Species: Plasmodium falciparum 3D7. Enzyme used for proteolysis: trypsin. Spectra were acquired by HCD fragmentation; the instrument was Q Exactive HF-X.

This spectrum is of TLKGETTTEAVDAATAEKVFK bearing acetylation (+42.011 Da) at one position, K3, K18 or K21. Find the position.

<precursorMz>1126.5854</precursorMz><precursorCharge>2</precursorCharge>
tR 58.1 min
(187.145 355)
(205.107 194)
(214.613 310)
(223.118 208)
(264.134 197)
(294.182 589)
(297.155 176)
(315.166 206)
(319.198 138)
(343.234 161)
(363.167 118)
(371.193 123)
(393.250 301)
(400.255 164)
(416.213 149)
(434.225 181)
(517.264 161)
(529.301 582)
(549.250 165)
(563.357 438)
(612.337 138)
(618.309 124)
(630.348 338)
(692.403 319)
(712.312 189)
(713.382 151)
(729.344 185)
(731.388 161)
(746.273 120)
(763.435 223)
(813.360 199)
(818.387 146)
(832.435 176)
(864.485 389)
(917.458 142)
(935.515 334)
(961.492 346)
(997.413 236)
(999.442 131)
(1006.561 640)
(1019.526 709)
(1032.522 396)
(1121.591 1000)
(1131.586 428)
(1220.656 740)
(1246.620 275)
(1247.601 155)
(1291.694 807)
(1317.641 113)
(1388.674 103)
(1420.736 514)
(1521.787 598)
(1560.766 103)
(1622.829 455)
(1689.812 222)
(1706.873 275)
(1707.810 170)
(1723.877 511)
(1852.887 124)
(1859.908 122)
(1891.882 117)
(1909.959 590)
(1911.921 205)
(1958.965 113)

Site assignment: K18 (TLKGETTTEAVDAATAEK[+42.0106]VFK). Supporting ion data: y_2 at 294.182, y_3 at 393.250 and b_18 at 1859.908. Fit: K18, not K21. Localization to K18 is in line with y_10 at 1121.591, y_11 at 1220.656 and y_12 at 1291.694; localization to K3 is not.

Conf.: 90%
Peak labels: 294.182: y_2; 393.250: y_3; 563.357: y_4; 692.403: y_5; 763.435: y_6; 864.485: y_7; 935.515: y_8; 1006.561: y_9; 1121.591: y_10; 1220.656: y_11; 1291.694: y_12; 1420.736: y_13; 1521.787: y_14; 1622.829: y_15; 1723.877: y_16; 1852.887: y_17; 1909.959: y_18; 1019.526: y_19++; 343.234: b_3; 400.255: b_4; 529.301: b_5; 630.348: b_6; 731.388: b_7; 832.435: b_8; 961.492: b_9; 1032.522: b_10; 1131.586: b_11; 1246.620: b_12; 1317.641: b_13; 1388.674: b_14; 1560.766: b_16; 1689.812: b_17; 1859.908: b_18; 1958.965: b_19; 1706.873: y_16-NH3; 612.337: b_6-H2O; 713.382: b_7-H2O; 187.145: a_2; 297.155: int. KGE-H2O; 315.166: int. KGE; 371.193: int. AEK[+42.0106]; 416.213: int. KGET